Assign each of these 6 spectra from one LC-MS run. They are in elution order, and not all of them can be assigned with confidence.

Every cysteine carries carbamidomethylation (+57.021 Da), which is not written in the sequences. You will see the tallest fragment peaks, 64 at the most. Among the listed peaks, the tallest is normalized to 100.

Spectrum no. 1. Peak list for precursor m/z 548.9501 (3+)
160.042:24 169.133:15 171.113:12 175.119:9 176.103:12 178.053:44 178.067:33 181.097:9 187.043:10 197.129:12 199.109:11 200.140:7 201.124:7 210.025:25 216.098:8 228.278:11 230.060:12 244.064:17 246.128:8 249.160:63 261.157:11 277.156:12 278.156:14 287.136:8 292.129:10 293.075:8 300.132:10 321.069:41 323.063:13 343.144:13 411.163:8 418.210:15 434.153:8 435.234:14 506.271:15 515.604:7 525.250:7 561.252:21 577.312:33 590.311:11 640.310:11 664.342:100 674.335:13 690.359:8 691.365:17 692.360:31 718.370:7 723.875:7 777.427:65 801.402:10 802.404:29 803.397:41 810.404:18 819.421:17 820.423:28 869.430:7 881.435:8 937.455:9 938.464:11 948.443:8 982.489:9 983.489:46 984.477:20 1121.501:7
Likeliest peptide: TPVLIHDNN[Deamidated]EHLNK 0.15 or TPVLIHDN[Deamidated]NEHLNK 0.10
Too few site-determining ions to place the modification firmly.
Observed mass: 1643.828 Da
Marked peaks, taking the likeliest candidate: 261.157: y(2); 1121.501: y(9); 561.252: y(9)(2+); 674.335: y(11)(2+); 723.875: y(12)(2+); 199.109: b(2); 181.097: b(2)-H2O; 171.113: a(2)

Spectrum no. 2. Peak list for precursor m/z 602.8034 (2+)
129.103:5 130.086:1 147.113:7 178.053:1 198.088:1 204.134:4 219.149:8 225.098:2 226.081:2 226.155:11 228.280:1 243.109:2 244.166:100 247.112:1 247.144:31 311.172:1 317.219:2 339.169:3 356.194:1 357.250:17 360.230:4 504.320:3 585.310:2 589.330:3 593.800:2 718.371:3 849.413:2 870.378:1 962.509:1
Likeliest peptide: no peptide assigned
Observed mass: 1203.592 Da

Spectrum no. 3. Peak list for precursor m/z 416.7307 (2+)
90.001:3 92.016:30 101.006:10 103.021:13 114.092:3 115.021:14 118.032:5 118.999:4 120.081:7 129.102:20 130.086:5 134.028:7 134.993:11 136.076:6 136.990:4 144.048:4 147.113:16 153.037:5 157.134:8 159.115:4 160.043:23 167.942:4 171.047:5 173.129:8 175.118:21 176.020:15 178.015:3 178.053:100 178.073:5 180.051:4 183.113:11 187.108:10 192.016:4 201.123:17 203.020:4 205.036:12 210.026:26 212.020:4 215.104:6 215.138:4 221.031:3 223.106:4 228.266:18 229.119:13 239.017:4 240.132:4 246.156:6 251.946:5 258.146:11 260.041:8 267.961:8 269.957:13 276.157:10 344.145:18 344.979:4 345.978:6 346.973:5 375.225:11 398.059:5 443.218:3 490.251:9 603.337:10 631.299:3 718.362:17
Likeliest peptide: LDIDVEK as its M+1 isotope 0.99
Modifications: none
Observed mass: 831.447 Da (M+1 peak)
Marked peaks: 147.113: y(1); 276.157: y(2); 375.225: y(3); 490.251: y(4); 603.337: y(5); 718.362: y(6); 229.119: b(2); 129.102: y(1)-H2O; 130.086: y(1)-NH3; 258.146: y(2)-H2O; 201.123: a(2)

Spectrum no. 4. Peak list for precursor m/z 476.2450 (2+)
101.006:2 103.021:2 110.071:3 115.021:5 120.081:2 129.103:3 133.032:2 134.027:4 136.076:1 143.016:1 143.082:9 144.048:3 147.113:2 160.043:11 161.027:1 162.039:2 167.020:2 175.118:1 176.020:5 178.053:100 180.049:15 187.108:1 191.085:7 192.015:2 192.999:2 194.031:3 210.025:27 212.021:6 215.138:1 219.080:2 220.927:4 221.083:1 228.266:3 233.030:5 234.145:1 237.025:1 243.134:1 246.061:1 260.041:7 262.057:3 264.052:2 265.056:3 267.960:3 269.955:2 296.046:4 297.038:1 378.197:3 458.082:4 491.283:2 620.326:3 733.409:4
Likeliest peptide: SMLELGSSK 0.90
Modifications: none
Observed mass: 950.475 Da
Marked peaks: 147.113: y(1); 234.145: y(2); 378.197: y(4); 491.283: y(5); 620.326: y(6); 733.409: y(7); 219.080: b(2); 129.103: y(1)-H2O; 191.085: a(2)

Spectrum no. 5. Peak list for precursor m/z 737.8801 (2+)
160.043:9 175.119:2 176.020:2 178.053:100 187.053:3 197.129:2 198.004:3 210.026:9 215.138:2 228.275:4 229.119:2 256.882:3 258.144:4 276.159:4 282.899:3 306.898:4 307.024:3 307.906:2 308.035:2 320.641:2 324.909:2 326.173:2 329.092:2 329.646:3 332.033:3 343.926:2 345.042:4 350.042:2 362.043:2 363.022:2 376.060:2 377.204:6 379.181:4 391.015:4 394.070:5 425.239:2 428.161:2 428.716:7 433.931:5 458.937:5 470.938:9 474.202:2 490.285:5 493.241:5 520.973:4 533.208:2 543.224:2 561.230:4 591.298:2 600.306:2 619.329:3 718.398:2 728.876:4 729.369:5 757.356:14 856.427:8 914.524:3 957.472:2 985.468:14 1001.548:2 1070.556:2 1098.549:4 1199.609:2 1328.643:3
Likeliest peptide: M[Oxidation]GS[Dehydrated]TVSPVVELTEK 0.45 or M[Oxidation]GST[Dehydrated]VSPVVELTEK 0.35
Too few site-determining ions to place the modification firmly.
Observed mass: 1473.746 Da
Marked peaks, taking the likeliest candidate: 276.159: y(2); 377.204: y(3); 490.285: y(4); 619.329: y(5); 718.398: y(6); 914.524: y(8); 1001.548: y(9); 474.202: b(5); 561.230: b(6); 757.356: b(8); 856.427: b(9); 985.468: b(10); 1098.549: b(11); 1199.609: b(12); 1328.643: b(13); 258.144: y(2)-H2O; 187.053: b(2)-H2O; 543.224: b(6)-H2O; 957.472: a(10); 1070.556: a(11); 728.876: precursor-H2O(2+); 729.369: precursor-NH3(2+); 425.239: int(PVVE)

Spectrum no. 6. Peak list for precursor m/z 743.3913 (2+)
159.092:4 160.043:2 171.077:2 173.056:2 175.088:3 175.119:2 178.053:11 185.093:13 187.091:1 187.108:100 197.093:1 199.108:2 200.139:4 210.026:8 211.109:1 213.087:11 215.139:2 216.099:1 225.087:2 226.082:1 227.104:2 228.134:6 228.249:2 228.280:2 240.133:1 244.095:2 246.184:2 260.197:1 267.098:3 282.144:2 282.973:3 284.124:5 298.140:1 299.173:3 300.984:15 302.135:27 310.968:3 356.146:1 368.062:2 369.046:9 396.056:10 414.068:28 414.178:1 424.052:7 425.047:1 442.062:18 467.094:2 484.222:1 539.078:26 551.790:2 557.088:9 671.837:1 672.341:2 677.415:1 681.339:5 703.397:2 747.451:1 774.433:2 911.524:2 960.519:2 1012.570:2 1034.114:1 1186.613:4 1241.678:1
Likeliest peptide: NLAPEWAAAATELK as its M+1 isotope 0.80
Observed mass: 1484.768 Da (M+1 peak)
Marked peaks: 260.197: y(2); 703.397: y(7); 774.433: y(8); 960.519: y(9); 1186.613: y(11); 228.134: b(2); 299.173: b(3); 211.109: b(2)-NH3; 282.144: b(3)-NH3; 200.139: a(2); 159.092: imm W

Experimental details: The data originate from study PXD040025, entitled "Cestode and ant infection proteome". Taxon: Temnothorax nylanderi. The study asks how the cestode Anomotaenia brevis changes its ant intermediate host Temnothorax nylanderi, which lives longer and changes behaviour and colour when infected. Haemolymph proteomes of infected ants and uninfected ants were compared to find parasite-secreted proteins and shifts in host proteins. Haemolymph in ammonium bicarbonate, reduced (DTT), alkylated (iodoacetamide), LysC/trypsin digested, C18 StageTip; nanoLC 50 cm C18, 90 min gradient, Orbitrap Exploris 480 Top20 DDA with HCD. The sample was digested using trypsin. The data were collected using HCD fragmentation.